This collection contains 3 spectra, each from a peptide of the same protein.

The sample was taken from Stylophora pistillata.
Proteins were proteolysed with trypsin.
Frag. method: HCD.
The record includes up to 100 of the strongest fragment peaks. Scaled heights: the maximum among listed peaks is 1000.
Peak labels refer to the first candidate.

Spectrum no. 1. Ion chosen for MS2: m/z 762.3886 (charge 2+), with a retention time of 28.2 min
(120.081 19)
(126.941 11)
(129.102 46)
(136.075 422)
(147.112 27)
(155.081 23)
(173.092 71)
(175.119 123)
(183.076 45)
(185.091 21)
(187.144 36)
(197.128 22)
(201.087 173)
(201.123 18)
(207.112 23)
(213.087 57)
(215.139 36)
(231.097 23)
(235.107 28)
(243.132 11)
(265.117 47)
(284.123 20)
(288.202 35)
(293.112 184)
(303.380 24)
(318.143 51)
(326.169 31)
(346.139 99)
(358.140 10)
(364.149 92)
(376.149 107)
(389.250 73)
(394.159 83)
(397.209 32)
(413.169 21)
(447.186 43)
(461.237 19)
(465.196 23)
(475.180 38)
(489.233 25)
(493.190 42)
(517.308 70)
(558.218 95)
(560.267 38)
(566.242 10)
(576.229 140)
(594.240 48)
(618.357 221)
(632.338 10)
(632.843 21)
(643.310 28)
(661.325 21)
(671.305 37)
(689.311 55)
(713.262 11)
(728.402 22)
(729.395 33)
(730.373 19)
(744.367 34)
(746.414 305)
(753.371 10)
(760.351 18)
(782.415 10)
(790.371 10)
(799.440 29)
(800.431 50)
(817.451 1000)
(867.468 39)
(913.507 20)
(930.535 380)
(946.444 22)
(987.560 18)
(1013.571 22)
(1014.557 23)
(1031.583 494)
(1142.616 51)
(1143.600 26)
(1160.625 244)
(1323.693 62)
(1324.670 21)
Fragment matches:
* 175.119 = y1+ +R
* 288.202 = y2+ +I
* 389.250 = y3+ +T
* 517.308 = y4+ +Q
* 618.357 = y5+ +T
* 746.414 = y6+ +Q
* 817.451 = y7+ +A
* 930.535 = y8+ +I
* 1031.583 = y9+ +T
* 1160.625 = y10+ +E
* 1323.693 = y11+ +Y
* 201.087 = b2+ +EA
* 364.149 = b3+ +Y
* 493.190 = b4+ +E
* 594.240 = b5+ +T
* 728.402 = y6-H2O+
* 799.440 = y7-H2O+
* 800.431 = y7-NH3+
* 913.507 = y8-NH3+
* 1013.571 = y9-H2O+
* 1014.557 = y9-NH3+
* 1142.616 = y10-H2O+
* 1143.600 = y10-NH3+
* 183.076 = b2-H2O+
* 346.139 = b3-H2O+
* 475.180 = b4-H2O+
* 576.229 = b5-H2O+
* 689.311 = b6-H2O+
* 760.351 = b7-H2O+
* 173.092 = a2+
* 465.196 = a4+
* 566.242 = a5+
* 187.144 = int(TI-CO)
* 197.128 = int(TI-H2O)
* 207.112 = int(AY-CO)
* 213.087 = int(ET-H2O)
* 215.139 = int(TI)
* 231.097 = int(ET)
* 235.107 = int(AY)
* 265.117 = int(YE-CO)
* 293.112 = int(YE)
* 376.149 = int(YET-H2O)
* 394.159 = int(YET)
* 136.075 = imm. Y
Peptide: EAYETIAQTQTIR [very strong]

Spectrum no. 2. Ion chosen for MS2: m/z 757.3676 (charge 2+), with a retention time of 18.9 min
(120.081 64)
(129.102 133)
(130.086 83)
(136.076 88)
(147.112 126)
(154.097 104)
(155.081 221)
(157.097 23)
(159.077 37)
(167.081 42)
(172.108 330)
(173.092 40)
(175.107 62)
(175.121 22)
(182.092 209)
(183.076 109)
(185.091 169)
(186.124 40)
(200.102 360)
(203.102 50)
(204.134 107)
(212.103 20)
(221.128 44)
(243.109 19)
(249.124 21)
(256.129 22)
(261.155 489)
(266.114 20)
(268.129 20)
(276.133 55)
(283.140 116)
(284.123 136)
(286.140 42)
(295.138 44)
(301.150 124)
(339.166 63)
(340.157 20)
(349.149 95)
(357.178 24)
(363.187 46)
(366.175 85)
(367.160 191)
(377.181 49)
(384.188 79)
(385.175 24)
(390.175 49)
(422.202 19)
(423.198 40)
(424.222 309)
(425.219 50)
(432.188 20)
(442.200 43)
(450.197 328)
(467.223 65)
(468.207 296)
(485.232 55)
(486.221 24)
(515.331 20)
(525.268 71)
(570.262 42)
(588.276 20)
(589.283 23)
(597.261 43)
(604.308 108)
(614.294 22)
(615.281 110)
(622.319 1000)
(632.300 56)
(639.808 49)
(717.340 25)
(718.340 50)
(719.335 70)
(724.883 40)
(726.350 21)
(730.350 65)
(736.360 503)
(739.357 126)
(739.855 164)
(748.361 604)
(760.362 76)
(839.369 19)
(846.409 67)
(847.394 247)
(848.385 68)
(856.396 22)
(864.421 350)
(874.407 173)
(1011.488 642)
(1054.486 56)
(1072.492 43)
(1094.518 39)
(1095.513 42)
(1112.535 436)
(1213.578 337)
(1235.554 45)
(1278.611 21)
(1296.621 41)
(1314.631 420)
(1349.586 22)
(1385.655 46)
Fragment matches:
* 147.112 = y1+ +K
* 204.134 = y2+ +G
* 261.155 = y3+ +G
* 424.222 = y4+ +Y
* 525.268 = y5+ +T
* 622.319 = y6+ +P
* 736.360 = y7+ +N
* 864.421 = y8+ +Q
* 1011.488 = y9+ +F
* 1112.535 = y10+ +T
* 1213.578 = y11+ +T
* 1314.631 = y12+ +T
* 1385.655 = y13+ +A
* 200.102 = b2+ +QA
* 301.150 = b3+ +T
* 129.102 = y1-H2O+
* 130.086 = y1-NH3+
* 186.124 = y2-H2O+
* 604.308 = y6-H2O+
* 719.335 = y7-NH3+
* 846.409 = y8-H2O+
* 847.394 = y8-NH3+
* 1094.518 = y10-H2O+
* 1095.513 = y10-NH3+
* 1296.621 = y12-H2O+
* 182.092 = b2-H2O+
* 183.076 = b2-NH3+
* 283.140 = b3-H2O+
* 284.123 = b3-NH3+
* 384.188 = b4-H2O+
* 385.175 = b4-NH3+
* 485.232 = b5-H2O+
* 486.221 = b5-NH3+
* 632.300 = b6-H2O+
* 760.362 = b7-H2O+
* 874.407 = b8-H2O+
* 172.108 = a2+
* 748.361 = prec-H2O++
* 155.081 = int(AT-H2O)
* 173.092 = int(AT)
* 175.107 = int(TT-CO)
* 185.091 = int(TT-H2O)
* 203.102 = int(TT)
* 212.103 = int(NP)
* 221.128 = int(TF-CO)
* 243.109 = int(QN)
* 249.124 = int(TF)
* 276.133 = int(FQ)
* 377.181 = int(TFQ)
* 390.175 = int(FQN)
* 120.081 = imm. F
* 136.076 = imm. Y
Peptide: QATTTFQNPTYGGK [very strong]

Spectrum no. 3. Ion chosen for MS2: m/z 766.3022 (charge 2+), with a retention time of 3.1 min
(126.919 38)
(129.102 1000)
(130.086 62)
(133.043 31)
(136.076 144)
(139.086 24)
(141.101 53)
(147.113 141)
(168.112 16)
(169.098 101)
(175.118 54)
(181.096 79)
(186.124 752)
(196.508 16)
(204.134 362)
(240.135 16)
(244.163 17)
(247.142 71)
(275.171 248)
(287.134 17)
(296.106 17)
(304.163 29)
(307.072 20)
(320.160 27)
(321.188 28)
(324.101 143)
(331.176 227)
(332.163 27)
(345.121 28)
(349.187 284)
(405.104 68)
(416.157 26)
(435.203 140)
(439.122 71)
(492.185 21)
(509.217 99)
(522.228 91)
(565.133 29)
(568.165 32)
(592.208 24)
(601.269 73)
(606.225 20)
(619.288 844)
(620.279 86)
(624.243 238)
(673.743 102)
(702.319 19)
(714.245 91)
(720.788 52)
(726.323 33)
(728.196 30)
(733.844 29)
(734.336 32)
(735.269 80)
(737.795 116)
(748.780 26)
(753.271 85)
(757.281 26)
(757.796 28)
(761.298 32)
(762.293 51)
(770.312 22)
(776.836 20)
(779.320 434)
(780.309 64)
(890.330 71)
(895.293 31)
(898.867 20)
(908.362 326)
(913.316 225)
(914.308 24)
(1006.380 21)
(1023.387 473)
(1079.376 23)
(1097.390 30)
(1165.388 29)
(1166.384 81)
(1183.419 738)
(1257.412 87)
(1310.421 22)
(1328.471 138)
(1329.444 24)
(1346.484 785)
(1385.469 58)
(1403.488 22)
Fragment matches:
* 147.113 = y1+ +K
* 204.134 = y2+ +G
* 275.171 = y3+ +A
* 435.203 = y4+ +C[+57.0215]
* 522.228 = y5+ +S
* 619.288 = y6+ +P
* 779.320 = y7+ +C[+57.0215]
* 908.362 = y8+ +E
* 1023.387 = y9+ +D
* 1183.419 = y10+ +C[+57.0215]
* 592.208 = y10++
* 1346.484 = y11+ +Y
* 673.743 = y11++
* 737.795 = y12++ +K
* 186.124 = b2+ +GK
* 349.187 = b3+ +Y
* 509.217 = b4+ +C[+57.0215]
* 624.243 = b5+ +D
* 913.316 = b7+ +EC[+57.0215]
* 1328.471 = b11+
* 129.102 = y1-H2O+
* 130.086 = y1-NH3+
* 762.293 = y7-NH3+
* 1166.384 = y10-NH3+
* 1329.444 = y11-NH3+
* 168.112 = b2-H2O+
* 169.098 = b2-NH3+
* 331.176 = b3-H2O+
* 332.163 = b3-NH3+
* 321.188 = a3+
* 757.796 = prec-NH3++
* 296.106 = int(YC[+57.0215]-CO)
* 324.101 = int(YC[+57.0215])
* 345.121 = int(C[+57.0215]PS)
* 405.104 = int(C[+57.0215]DE)
* 416.157 = int(PSC[+57.0215]A)
* 133.043 = imm. C(cam)
* 136.076 = imm. Y
Peptide: GKYC[+57.0215]DEC[+57.0215]PSC[+57.0215]AGK [very strong]

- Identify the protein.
  Integrin beta (ITGB1, A0A2B4SZP4).

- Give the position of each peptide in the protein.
  EAYETIAQTQTIR (370-382), GKYCDECPSCAGK (621-633), QATTTFQNPTYGGK (773-786).

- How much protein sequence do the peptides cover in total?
  That is 40 of 786 residues, so 5%.